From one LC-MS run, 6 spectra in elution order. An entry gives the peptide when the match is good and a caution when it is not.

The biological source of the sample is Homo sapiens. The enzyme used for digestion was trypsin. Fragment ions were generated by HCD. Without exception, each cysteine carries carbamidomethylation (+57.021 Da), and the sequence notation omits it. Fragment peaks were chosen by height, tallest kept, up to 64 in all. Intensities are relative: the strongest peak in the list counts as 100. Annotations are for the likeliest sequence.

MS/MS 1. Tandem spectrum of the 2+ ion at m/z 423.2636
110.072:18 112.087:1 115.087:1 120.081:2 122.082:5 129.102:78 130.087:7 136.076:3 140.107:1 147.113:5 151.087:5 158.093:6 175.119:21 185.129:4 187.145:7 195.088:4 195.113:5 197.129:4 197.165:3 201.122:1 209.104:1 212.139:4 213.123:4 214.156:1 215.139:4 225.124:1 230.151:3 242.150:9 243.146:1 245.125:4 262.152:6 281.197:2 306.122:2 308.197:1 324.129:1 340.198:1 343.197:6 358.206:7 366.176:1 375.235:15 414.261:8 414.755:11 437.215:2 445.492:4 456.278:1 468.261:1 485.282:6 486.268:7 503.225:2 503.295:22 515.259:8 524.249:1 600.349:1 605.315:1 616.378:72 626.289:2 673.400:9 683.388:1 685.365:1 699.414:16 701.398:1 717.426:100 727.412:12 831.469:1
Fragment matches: 175.119 [y1] | 262.152 [y2] | 375.235 [y3] | 503.295 [y4] | 616.378 [y5] | 717.426 [y6] | 230.151 [b2] | 158.093 [y1-NH3] | 245.125 [y2-NH3] | 358.206 [y3-NH3] | 485.282 [y4-H2O] | 486.268 [y4-NH3] | 243.146 [y4-H2O²⁺] | 699.414 [y6-H2O] | 212.139 [b2-H2O] | 213.123 [b2-NH3] | 414.261 [parent-H2O²⁺] | 414.755 [parent-NH3²⁺] | 187.145 [TL-CO internal] | 197.129 [TL-H2O internal] | 201.122 [LS internal] | 214.156 [LQ-CO internal] | 215.139 [TL internal] | 242.150 [LQ internal] | 343.197 [TLQ internal] | 112.087 [imm. R-NH3]
Suggested sequence: KTLQLSR
P(correct): 0.99
Theoretical neutral mass: 844.5131 Da
Mass error: -0.5 ppm
Backbone bonds with an ion: 6 of 6
Protein: G-protein-signaling modulator 1 (GPSM1, Q86YR5)
Order not fixed by the main ion series: none

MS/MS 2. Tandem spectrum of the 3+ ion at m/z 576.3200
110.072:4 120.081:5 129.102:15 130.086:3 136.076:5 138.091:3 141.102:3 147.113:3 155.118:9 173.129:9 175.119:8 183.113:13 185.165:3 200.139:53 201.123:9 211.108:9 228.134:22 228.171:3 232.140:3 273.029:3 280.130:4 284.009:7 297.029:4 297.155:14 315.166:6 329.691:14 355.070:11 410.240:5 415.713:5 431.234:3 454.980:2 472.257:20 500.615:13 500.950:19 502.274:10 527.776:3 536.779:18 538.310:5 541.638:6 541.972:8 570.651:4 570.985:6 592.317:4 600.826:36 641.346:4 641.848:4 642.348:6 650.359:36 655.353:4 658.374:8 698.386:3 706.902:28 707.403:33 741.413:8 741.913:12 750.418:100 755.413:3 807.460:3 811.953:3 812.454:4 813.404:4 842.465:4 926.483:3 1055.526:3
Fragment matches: 175.119 [y1] | 232.140 [y2] | 431.234 [y4] | 502.274 [y5] | 658.374 [y6] | 329.691 [y6²⁺] | 415.713 [y8²⁺] | 472.257 [y9²⁺] | 536.779 [y10²⁺] | 600.826 [y11²⁺] | 650.359 [y12²⁺] | 706.902 [y13²⁺] | 750.418 [y14²⁺] | 500.615 [y14³⁺] | 538.310 [y15³⁺] | 228.134 [b2] | 315.166 [b3] | 641.346 [y6-NH3] | 813.404 [y8-NH3] | 926.483 [y9-NH3] | 1055.526 [y10-NH3] | 527.776 [y10-H2O²⁺] | 592.317 [y11-NH3²⁺] | 641.848 [y12-NH3²⁺] | 698.386 [y13-NH3²⁺] | 741.413 [y14-H2O²⁺] | 211.108 [b2-NH3] | 297.155 [b3-H2O] | 410.240 [b4-H2O] | 200.139 [a2] | 570.651 [parent-NH3³⁺] | 173.129 [LS-CO internal] | 183.113 [LS-H2O internal] | 201.123 [LS internal] | 228.171 [VK internal] | 500.950 [y14³⁺ M+1] | 570.985 [parent-NH3³⁺ M+1] | 642.348 [y12-NH3²⁺ M+1] | 707.403 [y13²⁺ M+1] | 741.913 [y14-H2O²⁺ M+1]
Suggested sequence: NLSLVKELGDRAAQGR
P(correct): 0.90
Theoretical neutral mass: 1725.9486 Da
Mass error: -6.0 ppm
Backbone bonds with an ion: 13 of 15
Protein: G-protein-signaling modulator 1 (GPSM1, Q86YR5)
Order not fixed by the main ion series: G9-D10, A13-Q14

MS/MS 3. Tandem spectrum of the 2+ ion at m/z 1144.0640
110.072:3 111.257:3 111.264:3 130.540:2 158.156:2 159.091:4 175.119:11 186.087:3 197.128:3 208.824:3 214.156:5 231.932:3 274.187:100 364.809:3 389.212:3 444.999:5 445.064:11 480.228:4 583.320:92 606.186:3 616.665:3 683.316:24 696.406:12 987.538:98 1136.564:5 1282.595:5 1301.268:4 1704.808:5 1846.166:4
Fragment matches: 175.119 [y1] | 274.187 [y2] | 389.212 [y3] | 583.320 [y5] | 696.406 [y6] | 987.538 [y9] | 1704.808 [b16] | 683.316 [b6-NH3] | 214.156 [a2] | 186.087 [NA internal] | 110.072 [imm. H] | 159.091 [imm. W]
Suggested sequence: QLSWNAANATQDPGHLPPDVR
P(correct): 0.90
Theoretical neutral mass: 2286.1141 Da
Mass error: -0.3 ppm
Backbone bonds with an ion: 6 of 20
Protein: G-protein-signaling modulator 1 (GPSM1, Q86YR5)
Order not fixed by the main ion series: Q1-D12, P13-H15

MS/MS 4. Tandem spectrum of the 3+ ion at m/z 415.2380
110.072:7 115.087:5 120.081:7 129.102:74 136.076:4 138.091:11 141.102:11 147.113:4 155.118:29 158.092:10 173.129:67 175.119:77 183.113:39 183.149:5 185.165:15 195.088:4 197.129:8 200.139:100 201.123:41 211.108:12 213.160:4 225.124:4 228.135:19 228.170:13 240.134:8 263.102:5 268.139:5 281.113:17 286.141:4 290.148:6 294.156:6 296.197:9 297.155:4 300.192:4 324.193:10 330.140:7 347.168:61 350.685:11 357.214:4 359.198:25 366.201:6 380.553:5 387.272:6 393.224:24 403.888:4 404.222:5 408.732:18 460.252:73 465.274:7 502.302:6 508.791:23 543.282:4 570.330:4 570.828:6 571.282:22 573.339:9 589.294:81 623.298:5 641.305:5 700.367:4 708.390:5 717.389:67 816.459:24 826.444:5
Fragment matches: 175.119 [y1] | 290.148 [y2] | 347.168 [y3] | 460.252 [y4] | 589.294 [y5] | 717.389 [y6] | 359.198 [y6²⁺] | 816.459 [y7] | 408.732 [y7²⁺] | 465.274 [y8²⁺] | 508.791 [y9²⁺] | 228.135 [b2] | 158.092 [y1-NH3] | 330.140 [y3-NH3] | 571.282 [y5-H2O] | 700.367 [y6-NH3] | 350.685 [y6-NH3²⁺] | 211.108 [b2-NH3] | 297.155 [b3-H2O] | 200.139 [a2] | 173.129 [LS-CO internal] | 183.113 [LS-H2O internal] | 185.165 [LV-CO internal] | 201.123 [LS internal] | 213.160 [LV internal] | 228.170 [VK internal] | 286.141 [LGD internal] | 300.192 [SLV internal] | 357.214 [VKE internal]
Suggested sequence: NLSLVKELGDR
P(correct): 0.99
Theoretical neutral mass: 1242.6932 Da
Mass error: -0.8 ppm
Backbone bonds with an ion: 9 of 10
Protein: G-protein-signaling modulator 1 (GPSM1, Q86YR5)
Order not fixed by the main ion series: N1-L2

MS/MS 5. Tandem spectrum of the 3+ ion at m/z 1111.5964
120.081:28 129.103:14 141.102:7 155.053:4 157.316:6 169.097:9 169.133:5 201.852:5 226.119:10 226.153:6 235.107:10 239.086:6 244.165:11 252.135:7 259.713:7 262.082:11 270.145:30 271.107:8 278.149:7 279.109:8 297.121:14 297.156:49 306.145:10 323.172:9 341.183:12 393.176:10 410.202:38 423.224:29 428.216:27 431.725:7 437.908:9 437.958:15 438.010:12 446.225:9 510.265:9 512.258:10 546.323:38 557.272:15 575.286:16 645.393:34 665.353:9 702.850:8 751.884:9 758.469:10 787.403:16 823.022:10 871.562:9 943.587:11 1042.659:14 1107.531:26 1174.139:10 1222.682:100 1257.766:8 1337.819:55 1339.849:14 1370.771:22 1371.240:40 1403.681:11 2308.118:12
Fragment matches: 244.165 [y2] | 546.323 [y5] | 645.393 [y6] | 758.469 [y7] | 871.562 [y8] | 1337.819 [y13] | 1174.139 [y22²⁺] | 1222.682 [y23²⁺] | 1370.771 [y26²⁺] | 446.225 [b5] | 129.103 [y1-H2O] | 226.153 [y2-H2O] | 270.145 [b3-H2O] | 428.216 [b5-H2O] | 575.286 [b6-H2O] | 141.102 [PA-CO internal] | 169.097 [PA internal] | 226.119 [QP internal] | 297.156 [PAQ internal] | 306.145 [SAF internal] | 323.172 [QPP internal] | 423.224 [PPVE internal] | 665.353 [PPVEEL internal] | 120.081 [imm. F]
Suggested sequence: SSLSAFPAQPPVEELGQEQPQAVALLVSSKPK
P(correct): 0.90
Theoretical neutral mass: 3331.7664 Da
Mass error: +0.3 ppm
Backbone bonds with an ion: 10 of 31
Protein: Omega-hydroxyceramide transacylase (PNPLA1, Q8N8W4)
Order not fixed by the main ion series: S1-A5, P7-Q9, P11-Q19, P20-A24, S28-K30, P31-K32

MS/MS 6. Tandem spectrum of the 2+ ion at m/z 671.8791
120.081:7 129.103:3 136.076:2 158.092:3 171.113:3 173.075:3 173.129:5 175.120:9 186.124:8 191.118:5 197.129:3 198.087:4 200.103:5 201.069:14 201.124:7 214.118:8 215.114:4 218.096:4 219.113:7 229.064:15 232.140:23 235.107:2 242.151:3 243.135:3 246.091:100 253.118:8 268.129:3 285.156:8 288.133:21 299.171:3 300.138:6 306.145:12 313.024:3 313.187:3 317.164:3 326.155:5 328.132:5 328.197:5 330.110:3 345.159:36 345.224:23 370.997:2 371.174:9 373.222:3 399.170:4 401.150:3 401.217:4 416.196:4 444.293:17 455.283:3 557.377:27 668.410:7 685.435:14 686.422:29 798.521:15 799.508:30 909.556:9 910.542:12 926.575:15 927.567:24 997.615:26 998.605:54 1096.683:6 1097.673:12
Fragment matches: 175.120 [y1] | 232.140 [y2] | 345.224 [y3] | 444.293 [y4] | 557.377 [y5] | 686.422 [y6] | 799.508 [y7] | 927.567 [y8] | 998.605 [y9] | 1097.673 [y10] | 246.091 [b2] | 345.159 [b3] | 416.196 [b4] | 158.092 [y1-NH3] | 215.114 [y2-NH3] | 328.197 [y3-NH3] | 910.542 [y8-NH3] | 229.064 [b2-NH3] | 328.132 [b3-NH3] | 399.170 [b4-NH3] | 218.096 [a2] | 317.164 [a3] | 171.113 [VA internal] | 186.124 [NV-CO internal] | 200.103 [AQ internal] | 214.118 [NV internal] | 242.151 [QL internal] | 243.135 [LQ[Deamidated] internal] | 285.156 [NVA internal] | 299.171 [VAQ internal] | 313.187 [AQL internal] | 455.283 [LQ[Deamidated]LV internal]
Suggested sequence: MNVAQLQ[Deamidated]LVLGR
P(correct): 0.55
Runners-up: MNVAQ[Deamidated]LQLVLGR (0.45)
Protein: G-protein-signaling modulator 1 (GPSM1, Q86YR5)